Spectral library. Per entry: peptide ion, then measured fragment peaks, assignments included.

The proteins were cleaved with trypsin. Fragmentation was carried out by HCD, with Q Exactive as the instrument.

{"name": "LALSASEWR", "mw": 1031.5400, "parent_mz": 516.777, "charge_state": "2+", "peak_list": [[735.34, 999, "y6+"], [185.13, 658, "b2+"], [157.13, 654, "a2+"], [848.42, 563, "y7+"], [175.12, 393, "y1+"], [361.20, 392, "y2+"], [648.31, 387, "y5+"], [185.16, 300], [919.46, 249, "y8+"], [577.27, 249, "y4+"], [120.08, 187], [173.13, 184, "int LS-CO"], [186.12, 178], [819.45, 176], [136.08, 174], [147.11, 173], [501.02, 170], [215.14, 169], [129.10, 162], [187.14, 159], [344.17, 152, "y2-NH3+"], [201.12, 150, "int LS"], [820.43, 127], [288.20, 127], [818.45, 126], [201.09, 112], [130.09, 106], [110.07, 104], [159.09, 96, "imm(W)"], [254.15, 96, "int ALS-H2O"], [609.30, 95], [441.20, 92], [197.13, 91], [272.16, 90, "int ALS"], [158.09, 84, "y1-NH3+"], [283.10, 83], [143.12, 82], [171.11, 76], [208.36, 75], [722.38, 66]]}
ID confidence: 99%

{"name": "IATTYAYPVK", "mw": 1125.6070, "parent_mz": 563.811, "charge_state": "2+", "peak_list": [[343.23, 999, "y3+"], [157.13, 579, "a2+"], [185.13, 492, "b2+"], [136.08, 419, "imm(Y)"], [942.49, 367, "y8+"], [740.40, 327, "y6+"], [147.11, 317, "y1+"], [506.30, 245, "y4+"], [130.09, 224, "y1-NH3+"], [129.10, 215, "y1-H2O+"], [1013.53, 212, "y9+"], [577.33, 203, "y5+"], [120.08, 192], [197.13, 143, "int PV"], [207.11, 135, "int YA-CO"], [169.13, 121, "int PV-CO"], [437.20, 121, "int ATTY"], [841.44, 115, "y7+"], [185.09, 109, "int TT-H2O"], [110.07, 93], [246.18, 80, "y2+"], [265.12, 77, "int TY"], [336.15, 75, "int TYA"], [653.28, 71], [157.10, 69], [175.11, 66, "int TT-CO"], [203.10, 65, "int TT"], [286.17, 65, "b3+"], [230.11, 65], [498.26, 64, "y9-H2O++"], [204.13, 64], [237.12, 62, "int TY-CO"], [235.11, 62, "int YA"], [419.19, 60], [199.18, 60], [202.08, 58], [332.16, 58, "int AYP"], [173.09, 55, "int AT"], [546.30, 54], [348.15, 49]]}
ID confidence: 99%

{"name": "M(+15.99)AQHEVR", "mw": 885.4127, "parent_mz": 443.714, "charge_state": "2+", "peak_list": [[359.03, 999], [470.23, 758], [272.17, 659], [175.12, 457, "y1+"], [110.07, 407, "imm(H)"], [540.29, 388, "y4+"], [583.32, 307], [274.19, 255, "y2+"], [167.06, 204], [411.71, 203, "p-CH4SO++"], [668.35, 170, "y5+"], [749.37, 160], [652.32, 157], [326.17, 154, "y5-NH3++"], [538.27, 150], [191.08, 146, "a2+"], [241.13, 144], [375.19, 141], [158.09, 141, "y1-NH3+"], [794.42, 140], [269.64, 136], [366.67, 117], [129.10, 112], [403.23, 110, "y3+"], [149.04, 107], [127.09, 104], [341.02, 97], [739.38, 97, "y6+"], [213.09, 96], [267.11, 86], [325.67, 85, "y5-H2O++"], [258.16, 85], [309.63, 85], [732.34, 82], [370.20, 82, "y6++"], [225.04, 81], [270.65, 81, "y4++"], [239.09, 79], [112.09, 76, "imm(R-NH3)"], [115.09, 75]]}
ID confidence: 99%